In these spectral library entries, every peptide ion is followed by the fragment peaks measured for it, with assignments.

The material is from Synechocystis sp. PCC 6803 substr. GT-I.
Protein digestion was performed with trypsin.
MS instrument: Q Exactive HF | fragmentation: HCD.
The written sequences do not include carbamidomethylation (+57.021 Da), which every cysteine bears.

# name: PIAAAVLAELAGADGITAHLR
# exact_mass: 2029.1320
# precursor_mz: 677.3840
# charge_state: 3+
mz,intensity,assignment
157.134,4,internal IA-CO
175.119,11,y1
177.112,4,
183.149,50,a2
185.128,5,internal IA
201.087,6,internal AE
201.124,3,
210.026,4,
211.144,23,b2
227.176,5,
241.154,4,
242.150,5,internal AAV
243.135,4,internal EL
269.150,4,
282.181,19,b3
288.203,4,y2
299.176,4,y5++
304.216,10,
313.187,10,internal AAAV
314.171,10,internal LAE
318.707,5,
327.203,4,internal IAAA
340.260,4,
353.218,16,b4
366.729,6,
379.737,3,
418.746,5,
424.256,20,b5
454.788,3,
475.290,3,
475.790,4,
496.298,4,y4
497.814,10,
505.772,4,y10++
523.324,28,b6
540.340,3,
541.291,6,y11++
560.157,4,
582.867,3,
593.088,3,
597.348,29,y5
624.894,3,
625.393,29,
634.398,15,
636.408,22,b7
667.919,100,
697.873,4,y14++
706.434,3,
707.446,17,b8
723.411,4,
739.432,4,
767.453,35,y7
803.952,3,y16++
836.489,28,b9
839.968,3,
882.479,34,y8
953.511,16,y9
985.567,4,
1010.538,69,y10
1081.576,51,y11
1194.655,15,y12
1323.703,9,y13
1394.734,10,y14
1507.818,4,y15
END
Assignment confidence: 99%

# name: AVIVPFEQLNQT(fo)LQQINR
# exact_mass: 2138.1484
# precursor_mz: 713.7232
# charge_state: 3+
mz,intensity,assignment
171.113,58,b2
173.128,4,
175.119,12,y1
185.165,15,internal VI-CO
197.128,7,internal VP
210.025,9,
211.144,3,
213.160,7,internal VI
217.134,25,internal PF-CO
239.175,20,
240.097,7,internal EQ-H2O
242.150,3,internal QL
245.129,24,internal PF
255.134,4,
258.108,7,internal EQ
272.135,6,y2-NH3
284.197,100,b3
289.162,27,y2
353.182,4,
355.270,8,a4
374.171,24,internal PFE
383.265,16,b4
391.197,7,
402.246,19,y3
405.176,4,internal FEQ
470.960,3,
502.229,31,internal PFEQ
516.654,7,
530.305,33,y4
535.303,7,
560.317,3,
566.687,3,
587.318,4,
615.314,17,internal PFEQL
641.335,7,y5-NH3
658.363,40,y5
680.425,12,
686.432,3,
708.441,18,
729.358,9,internal PFEQLN
746.383,3,
771.449,21,y6
840.385,4,
857.409,11,
869.948,3,y14-H2O++
870.439,9,y14-NH3++
870.940,12,y14-NH3++ M+1
878.951,25,y14++
882.481,18,y7-H2O
900.488,36,y7
923.429,4,
928.486,9,y15++
940.449,6,
1011.524,3,y8-NH3
1012.526,7,
1028.549,27,y8
1069.601,18,
1125.567,8,y9-NH3
1142.590,47,y9
1238.652,3,y10-NH3
1255.677,14,y10
1383.729,11,y11
1496.742,3,
1512.766,9,y12
END
Assignment confidence: 90%